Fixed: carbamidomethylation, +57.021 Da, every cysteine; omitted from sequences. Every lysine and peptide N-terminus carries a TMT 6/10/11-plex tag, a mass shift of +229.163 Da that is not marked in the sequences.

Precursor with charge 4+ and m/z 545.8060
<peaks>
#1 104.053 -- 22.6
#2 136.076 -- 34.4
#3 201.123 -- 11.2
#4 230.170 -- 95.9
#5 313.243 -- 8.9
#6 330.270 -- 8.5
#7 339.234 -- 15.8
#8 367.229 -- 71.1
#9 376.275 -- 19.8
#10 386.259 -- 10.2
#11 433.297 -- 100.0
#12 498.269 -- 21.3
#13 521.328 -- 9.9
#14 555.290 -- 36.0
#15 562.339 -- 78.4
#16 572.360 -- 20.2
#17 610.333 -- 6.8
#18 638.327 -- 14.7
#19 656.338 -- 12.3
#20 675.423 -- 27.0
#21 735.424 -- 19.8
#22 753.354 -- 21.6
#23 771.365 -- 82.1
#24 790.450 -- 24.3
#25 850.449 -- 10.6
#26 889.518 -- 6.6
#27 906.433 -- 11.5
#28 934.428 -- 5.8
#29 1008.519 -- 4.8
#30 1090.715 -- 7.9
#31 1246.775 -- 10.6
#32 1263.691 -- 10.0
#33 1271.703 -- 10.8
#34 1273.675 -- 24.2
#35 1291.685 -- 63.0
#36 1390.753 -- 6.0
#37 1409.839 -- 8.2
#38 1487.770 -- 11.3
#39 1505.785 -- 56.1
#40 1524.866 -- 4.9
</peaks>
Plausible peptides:
1. HMGTDYKVDIEGK - 99%
PTMs: only the fixed ones
Elemental formula: C88[13C]12H161N20[15N]3O28S
Monoisotopic mass: 2179.1916 Da
Backbone bonds with an ion: 12 of 12
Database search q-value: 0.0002
Protein match: Chaperone protein DnaK (dnaK, P45554)
Position in protein: 70-82
Measured neutral mass: 2179.195 Da
Residues the ladder does not order: none
Marked peaks:
<peaks>
#1 104.053 -- 22.6 immonium M
#2 136.076 -- 34.4 immonium Y
#3 201.123 -- 11.2 unknown
#4 230.170 -- 95.9 intact tag
#5 313.243 -- 8.9 unknown
#6 330.270 -- 8.5 unknown
#7 339.234 -- 15.8 a(1)
#8 367.229 -- 71.1 b(1)
#9 376.275 -- 19.8 y(1)
#10 386.259 -- 10.2 unknown
#11 433.297 -- 100.0 y(2)
#12 498.269 -- 21.3 b(2)
#13 521.328 -- 9.9 internal YK
#14 555.290 -- 36.0 b(3)
#15 562.339 -- 78.4 y(3)
#16 572.360 -- 20.2 internal KVD
#17 610.333 -- 6.8 unknown
#18 638.327 -- 14.7 b(4)-18
#19 656.338 -- 12.3 b(4)
#20 675.423 -- 27.0 y(4)
#21 735.424 -- 19.8 internal DYKV
#22 753.354 -- 21.6 b(5)-18
#23 771.365 -- 82.1 b(5)
#24 790.450 -- 24.3 y(5)
#25 850.449 -- 10.6 unknown
#26 889.518 -- 6.6 y(6)
#27 906.433 -- 11.5 a(6)
#28 934.428 -- 5.8 b(6)
#29 1008.519 -- 4.8 unknown
#30 1090.715 -- 7.9 unknown
#31 1246.775 -- 10.6 y(7)
#32 1263.691 -- 10.0 a(7)
#33 1271.703 -- 10.8 unknown
#34 1273.675 -- 24.2 b(7)-18
#35 1291.685 -- 63.0 b(7)
#36 1390.753 -- 6.0 b(8)
#37 1409.839 -- 8.2 y(8)
#38 1487.770 -- 11.3 b(9)-18
#39 1505.785 -- 56.1 b(9)
#40 1524.866 -- 4.9 y(9)
</peaks>

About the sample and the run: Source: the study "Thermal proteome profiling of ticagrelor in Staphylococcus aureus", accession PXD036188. The sample was taken from Staphylococcus aureus. Sample details: tmt mix: ticagrelor doses and temperatures (2D thermal proteome profiling). Digestion protease: trypsin. Data were collected on Q Exactive.